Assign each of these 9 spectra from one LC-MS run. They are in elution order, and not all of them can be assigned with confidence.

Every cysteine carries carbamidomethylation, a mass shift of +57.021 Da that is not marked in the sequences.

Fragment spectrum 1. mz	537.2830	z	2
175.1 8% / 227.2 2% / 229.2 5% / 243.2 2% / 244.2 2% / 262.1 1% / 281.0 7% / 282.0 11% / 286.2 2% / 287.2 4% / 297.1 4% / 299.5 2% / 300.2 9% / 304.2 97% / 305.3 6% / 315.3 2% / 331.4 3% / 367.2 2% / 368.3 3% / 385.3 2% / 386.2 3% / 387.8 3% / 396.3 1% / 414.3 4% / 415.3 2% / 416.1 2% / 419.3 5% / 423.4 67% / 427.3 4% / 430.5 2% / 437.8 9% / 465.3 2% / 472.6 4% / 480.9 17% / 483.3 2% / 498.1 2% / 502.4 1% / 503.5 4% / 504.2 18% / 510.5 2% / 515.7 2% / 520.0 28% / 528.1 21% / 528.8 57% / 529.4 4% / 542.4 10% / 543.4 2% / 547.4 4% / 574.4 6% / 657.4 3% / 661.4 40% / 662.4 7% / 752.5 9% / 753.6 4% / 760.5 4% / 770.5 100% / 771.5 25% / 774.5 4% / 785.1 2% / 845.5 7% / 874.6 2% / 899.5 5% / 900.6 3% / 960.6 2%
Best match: IDALNKDER (very high, 99%)
Calculated mass: 1072.5513 Da; Error: +0.1 ppm
Peak identities: y(1) (175.1), y(2) (304.2), y(3) (419.3), y(4) (547.4), y(5) (661.4), y(5)++ (331.4), y(6) (774.5), y(6)++ (387.8), y(7) (845.5), y(7)++ (423.4), y(8)++ (480.9), b(2) (229.2), b(3) (300.2), b(7) (770.5), b(8) (899.5), y(2)-H2O (286.2), y(2)-NH3 (287.2), b(7)-H2O (752.5), a(4) (385.3), precursor-H2O++ (528.1), y(5) iso1 (662.4), b(7) iso1 (771.5), b(8) iso1 (900.6)

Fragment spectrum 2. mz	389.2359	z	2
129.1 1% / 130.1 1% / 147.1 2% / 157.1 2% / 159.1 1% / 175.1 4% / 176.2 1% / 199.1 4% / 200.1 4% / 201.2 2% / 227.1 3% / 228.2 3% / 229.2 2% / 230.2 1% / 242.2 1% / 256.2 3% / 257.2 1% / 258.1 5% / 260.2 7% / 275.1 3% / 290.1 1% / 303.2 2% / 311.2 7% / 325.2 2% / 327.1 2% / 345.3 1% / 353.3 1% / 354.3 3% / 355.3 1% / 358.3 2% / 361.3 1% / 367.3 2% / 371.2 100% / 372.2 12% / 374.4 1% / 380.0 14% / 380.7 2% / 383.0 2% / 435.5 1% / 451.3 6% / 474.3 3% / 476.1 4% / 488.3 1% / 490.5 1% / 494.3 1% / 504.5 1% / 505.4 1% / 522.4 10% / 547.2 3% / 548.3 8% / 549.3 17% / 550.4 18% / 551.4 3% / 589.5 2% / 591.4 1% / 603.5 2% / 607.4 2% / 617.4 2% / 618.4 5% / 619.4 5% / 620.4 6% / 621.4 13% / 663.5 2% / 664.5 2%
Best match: GVVAYIR (high, 95%)
Calculated mass: 776.4545 Da; Error: +3.6 ppm
Peak identities: y(1) (175.1), y(3) (451.3), y(4) (522.4), y(5) (621.4), y(5)++ (311.2), b(2) (157.1), b(3) (256.2), precursor-H2O++ (380.0)

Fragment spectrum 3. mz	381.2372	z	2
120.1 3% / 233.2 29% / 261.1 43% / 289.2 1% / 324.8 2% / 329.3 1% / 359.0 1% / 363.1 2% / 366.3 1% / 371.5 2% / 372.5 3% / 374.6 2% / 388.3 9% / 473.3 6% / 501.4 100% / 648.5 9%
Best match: FLGGIVR (low, 50%)
Peak identities: y(5) (501.4), b(2) (261.1), a(2) (233.2), precursor-H2O++ (372.5)

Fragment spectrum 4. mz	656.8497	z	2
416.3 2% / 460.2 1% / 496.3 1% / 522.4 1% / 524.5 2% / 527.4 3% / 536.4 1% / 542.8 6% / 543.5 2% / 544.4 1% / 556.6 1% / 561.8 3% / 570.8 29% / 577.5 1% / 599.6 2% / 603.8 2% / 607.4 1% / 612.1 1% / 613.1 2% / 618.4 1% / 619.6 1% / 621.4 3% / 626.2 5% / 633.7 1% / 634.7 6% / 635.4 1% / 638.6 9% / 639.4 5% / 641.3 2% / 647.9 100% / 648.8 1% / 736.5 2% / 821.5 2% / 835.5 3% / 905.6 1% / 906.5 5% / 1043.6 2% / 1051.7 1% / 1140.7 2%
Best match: ATPHAVEALFEK (very high, 99%)
Calculated mass: 1311.6823 Da; Error: +1.9 ppm
Peak identities: y(7) (835.5), y(8) (906.5), y(9) (1043.6), y(10)++ (570.8), y(11)++ (621.4), y(10)-H2O++ (561.8), precursor-H2O++ (647.9)

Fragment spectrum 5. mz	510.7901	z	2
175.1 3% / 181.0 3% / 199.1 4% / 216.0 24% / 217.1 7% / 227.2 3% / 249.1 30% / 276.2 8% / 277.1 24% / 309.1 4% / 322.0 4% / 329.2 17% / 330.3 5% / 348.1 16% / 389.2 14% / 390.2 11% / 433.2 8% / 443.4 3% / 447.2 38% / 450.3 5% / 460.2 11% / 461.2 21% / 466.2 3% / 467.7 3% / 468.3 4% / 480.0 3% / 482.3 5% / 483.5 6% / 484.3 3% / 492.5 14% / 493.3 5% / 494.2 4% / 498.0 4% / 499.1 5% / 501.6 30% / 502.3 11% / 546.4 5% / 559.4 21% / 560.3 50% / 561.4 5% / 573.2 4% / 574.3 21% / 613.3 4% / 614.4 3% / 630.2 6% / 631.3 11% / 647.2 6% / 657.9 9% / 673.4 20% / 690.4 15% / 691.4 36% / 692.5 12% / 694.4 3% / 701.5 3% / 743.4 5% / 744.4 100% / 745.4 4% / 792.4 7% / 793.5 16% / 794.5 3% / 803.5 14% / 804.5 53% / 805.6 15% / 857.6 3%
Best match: YLALLGNEK (very high, 99%)
Calculated mass: 1019.5651 Da; Error: +0.5 ppm
Peak identities: y(2) (276.2), y(3) (390.2), y(4) (447.2), y(5) (560.3), y(6) (673.4), y(7) (744.4), y(8) (857.6), b(2) (277.1), b(3) (348.1), b(4) (461.2), b(5) (574.3), b(6) (631.3), b(7) (745.4), b(6)-H2O (613.3), a(2) (249.1), a(4) (433.2), precursor-H2O++ (501.6), y(5) iso1 (561.4)

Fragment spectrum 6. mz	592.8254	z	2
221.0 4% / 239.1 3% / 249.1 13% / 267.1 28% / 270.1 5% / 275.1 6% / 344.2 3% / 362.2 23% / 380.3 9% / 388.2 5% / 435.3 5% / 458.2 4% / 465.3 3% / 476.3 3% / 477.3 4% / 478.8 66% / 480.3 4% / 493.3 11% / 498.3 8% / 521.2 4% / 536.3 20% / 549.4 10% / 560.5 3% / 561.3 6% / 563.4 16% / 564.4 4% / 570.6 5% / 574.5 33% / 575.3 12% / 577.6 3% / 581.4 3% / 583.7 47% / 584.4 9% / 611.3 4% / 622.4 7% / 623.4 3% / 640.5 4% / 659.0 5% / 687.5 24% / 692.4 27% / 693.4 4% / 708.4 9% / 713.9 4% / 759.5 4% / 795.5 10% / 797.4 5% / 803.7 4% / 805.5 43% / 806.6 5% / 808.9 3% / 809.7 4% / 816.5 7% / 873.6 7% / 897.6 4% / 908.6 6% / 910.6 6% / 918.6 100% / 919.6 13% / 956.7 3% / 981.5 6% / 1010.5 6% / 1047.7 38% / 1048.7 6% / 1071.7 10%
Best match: HELLEQFLR (very high, 99%)
Calculated mass: 1183.6350 Da; Error: +1.1 ppm
Peak identities: y(3) (435.3), y(4) (563.4), y(5) (692.4), y(6) (805.5), y(7) (918.6), y(8) (1047.7), b(2) (267.1), b(3) (380.3), b(4) (493.3), b(5) (622.4), b(7) (897.6), b(8) (1010.5), b(2)-H2O (249.1), b(3)-H2O (362.2), a(2) (239.1), a(4) (465.3), precursor-H2O++ (583.7), y(4) iso1 (564.4), b(5) iso1 (623.4), y(5) iso1 (693.4), y(6) iso1 (806.6), y(7) iso1 (919.6), y(8) iso1 (1048.7)

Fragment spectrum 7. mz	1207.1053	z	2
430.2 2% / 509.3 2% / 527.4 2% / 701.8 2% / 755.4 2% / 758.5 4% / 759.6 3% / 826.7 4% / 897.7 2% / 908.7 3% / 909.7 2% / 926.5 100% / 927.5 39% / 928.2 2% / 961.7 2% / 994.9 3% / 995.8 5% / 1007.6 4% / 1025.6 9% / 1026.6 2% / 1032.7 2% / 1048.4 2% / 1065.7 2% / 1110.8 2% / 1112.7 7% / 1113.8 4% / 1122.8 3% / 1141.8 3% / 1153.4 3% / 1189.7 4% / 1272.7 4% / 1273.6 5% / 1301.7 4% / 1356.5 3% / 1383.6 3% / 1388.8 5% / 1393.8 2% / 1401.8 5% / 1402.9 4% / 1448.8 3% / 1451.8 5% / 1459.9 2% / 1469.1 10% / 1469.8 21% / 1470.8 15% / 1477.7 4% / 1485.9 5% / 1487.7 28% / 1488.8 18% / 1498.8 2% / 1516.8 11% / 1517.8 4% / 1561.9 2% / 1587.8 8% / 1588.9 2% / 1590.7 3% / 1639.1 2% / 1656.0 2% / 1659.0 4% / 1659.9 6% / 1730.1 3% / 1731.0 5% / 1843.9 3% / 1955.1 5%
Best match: ALDSAIIAAADECSVPAGGALAVDR (high, 90%)
Calculated mass: 2412.1955 Da; Error: +0.2 ppm
Peak identities: y(8) (758.5), y(10) (926.5), y(11) (1025.6), y(12) (1112.7), y(13) (1272.7), y(14) (1401.8), y(15) (1516.8), y(16) (1587.8), y(17) (1659.0), b(9) (826.7), b(10) (897.7), b(13) (1301.7), b(14) (1388.8), b(15) (1487.7), y(10)-H2O (908.7), y(11)-H2O (1007.6), y(14)-H2O (1383.6), y(15)-H2O (1498.8), b(15)-H2O (1469.8), a(13) (1273.6), y(10)-H2O iso1 (909.7), y(10) iso1 (927.5), y(11) iso1 (1026.6), y(12) iso1 (1113.8), y(14) iso1 (1402.9), b(15)-H2O iso1 (1470.8), b(15) iso1 (1488.8), y(15) iso1 (1517.8), y(16) iso1 (1588.9)

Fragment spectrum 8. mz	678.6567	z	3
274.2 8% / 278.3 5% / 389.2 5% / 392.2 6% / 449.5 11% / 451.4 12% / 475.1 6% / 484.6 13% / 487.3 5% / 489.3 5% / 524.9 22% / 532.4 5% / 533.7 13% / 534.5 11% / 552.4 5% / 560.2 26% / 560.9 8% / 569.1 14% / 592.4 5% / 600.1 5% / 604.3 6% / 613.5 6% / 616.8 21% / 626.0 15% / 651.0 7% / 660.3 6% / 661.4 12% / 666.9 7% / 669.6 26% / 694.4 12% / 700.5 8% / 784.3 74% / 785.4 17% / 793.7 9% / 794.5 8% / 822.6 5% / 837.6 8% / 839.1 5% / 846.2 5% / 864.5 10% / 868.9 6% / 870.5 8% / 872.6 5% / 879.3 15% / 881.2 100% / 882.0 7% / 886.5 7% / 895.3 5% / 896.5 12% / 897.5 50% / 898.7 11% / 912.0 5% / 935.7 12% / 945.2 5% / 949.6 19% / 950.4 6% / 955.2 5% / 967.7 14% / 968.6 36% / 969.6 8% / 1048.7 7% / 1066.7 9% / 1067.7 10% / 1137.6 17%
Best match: DGTPTYNFAVAIDDYLMK (very high, 99%)
Calculated mass: 2032.9452 Da; Error: +1.5 ppm
Peak identities: y(2) (278.3), y(5) (669.6), y(6) (784.3), y(7) (897.5), y(7)++ (449.5), y(8) (968.6), y(9) (1067.7), y(12)++ (700.5), y(15)++ (881.2), b(3) (274.2), b(8) (896.5), b(9) (967.7), b(9)++ (484.6), b(10) (1066.7), b(10)++ (533.7), b(11) (1137.6), b(12)++ (626.0), b(15)++ (822.6), b(16)++ (879.3), b(9)-H2O (949.6), b(10)-H2O++ (524.9), b(17)-H2O++ (935.7), y(6) iso1 (785.4), y(7) iso1 (898.7), b(9)-H2O iso1 (950.4), y(8) iso1 (969.6)

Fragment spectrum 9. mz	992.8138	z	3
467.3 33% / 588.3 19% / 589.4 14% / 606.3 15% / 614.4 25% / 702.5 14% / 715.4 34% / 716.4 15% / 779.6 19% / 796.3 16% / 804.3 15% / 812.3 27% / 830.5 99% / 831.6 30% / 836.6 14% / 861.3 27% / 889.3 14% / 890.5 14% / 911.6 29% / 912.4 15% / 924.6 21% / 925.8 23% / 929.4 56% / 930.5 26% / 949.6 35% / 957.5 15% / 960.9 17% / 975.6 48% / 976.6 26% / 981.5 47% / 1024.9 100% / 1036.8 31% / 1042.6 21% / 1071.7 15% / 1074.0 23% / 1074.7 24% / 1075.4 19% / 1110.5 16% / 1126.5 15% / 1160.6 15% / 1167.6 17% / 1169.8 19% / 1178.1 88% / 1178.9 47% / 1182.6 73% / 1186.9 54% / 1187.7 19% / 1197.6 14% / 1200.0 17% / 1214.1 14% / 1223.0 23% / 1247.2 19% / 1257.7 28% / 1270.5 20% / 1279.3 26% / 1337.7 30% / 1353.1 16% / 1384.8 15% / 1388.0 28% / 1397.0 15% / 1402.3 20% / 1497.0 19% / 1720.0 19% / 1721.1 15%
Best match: GQSFNAPYEAIGEELLSQLVDTFYER (high, 90%)
Calculated mass: 2975.4189 Da; Error: +0.2 ppm
Peak identities: y(3) (467.3), y(4) (614.4), y(5) (715.4), y(6) (830.5), y(7) (929.4), y(8) (1042.6), y(10) (1257.7), y(20)++ (1186.9), y(22)++ (1279.3), y(23)++ (1353.1), b(7) (702.5), b(15)++ (804.3), b(16) (1720.0), b(19)++ (1024.9), b(20)++ (1074.0), b(22)++ (1182.6), b(6)-NH3 (588.3), b(11)-H2O (1160.6), y(5) iso1 (716.4), y(6) iso1 (831.6), y(7) iso1 (930.5), b(16) iso1 (1721.1)

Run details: In terms of species, the sample is from Bacillus subtilis subsp. subtilis str. 168. Sample details: strain: 168 trp+; material: cells; extract: trypsin digest; method: LTQ Orbitrap Elite, CID. Peptides were generated by digestion with trypsin. Fragment ions were generated by CID. Fragment tolerance: 0.5 m/z.